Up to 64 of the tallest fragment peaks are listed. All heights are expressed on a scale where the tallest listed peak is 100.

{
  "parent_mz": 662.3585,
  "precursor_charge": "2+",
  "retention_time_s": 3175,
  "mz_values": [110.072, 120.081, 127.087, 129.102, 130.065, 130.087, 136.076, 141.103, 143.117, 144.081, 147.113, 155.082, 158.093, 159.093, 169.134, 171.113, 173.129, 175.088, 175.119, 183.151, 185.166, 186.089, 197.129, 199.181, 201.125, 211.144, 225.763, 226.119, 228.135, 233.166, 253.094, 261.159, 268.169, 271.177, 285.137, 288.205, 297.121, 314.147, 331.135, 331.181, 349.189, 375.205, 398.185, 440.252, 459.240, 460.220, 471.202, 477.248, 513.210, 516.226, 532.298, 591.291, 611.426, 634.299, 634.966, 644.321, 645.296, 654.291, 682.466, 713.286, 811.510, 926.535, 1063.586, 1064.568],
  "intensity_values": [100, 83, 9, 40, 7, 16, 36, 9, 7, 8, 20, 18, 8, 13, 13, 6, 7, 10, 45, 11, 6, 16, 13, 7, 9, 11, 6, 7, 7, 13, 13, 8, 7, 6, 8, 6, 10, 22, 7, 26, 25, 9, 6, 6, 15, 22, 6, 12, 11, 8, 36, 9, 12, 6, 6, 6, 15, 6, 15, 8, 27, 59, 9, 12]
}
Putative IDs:
* [Acetyl]-AFHDEAPLLLR (prob. 99%)
Modified residues: acetylation on the N-terminus
Elemental formula: C61H94N16O17
Share of listed intensity explained: 46%
Bonds covered: 7 of 10
Observed mass: 1322.702 Da
Order not shown by the fragments: A1-F2, P7-L9
Labelled peaks:
110.072 H immonium
120.081 F immonium
158.093 y1-NH3+
175.119 y1+
183.151 int. PL-CO
211.144 int. PL
253.094 int. HD
271.177 y2-NH3+
285.137 int. FH
288.205 y2+
398.185 b3+
513.210 b4+
532.298 y9++
611.426 y5+
682.466 y6+
713.286 b6+
811.510 y7+
926.535 y8+
1063.586 y9+

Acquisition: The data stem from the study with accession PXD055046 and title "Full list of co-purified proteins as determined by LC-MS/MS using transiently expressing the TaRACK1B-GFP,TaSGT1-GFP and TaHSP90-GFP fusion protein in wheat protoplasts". Sample origin: Triticum aestivum. Conditions of this sample: material: protoplasts; genotype: transient expression of TaSGT1-GFP; treatment: bait TaSGT1-GFP; time: 16 h after transfection; extract: immunoprecipitation eluate. Enzyme used for proteolysis: trypsin. Fragmentation: HCD.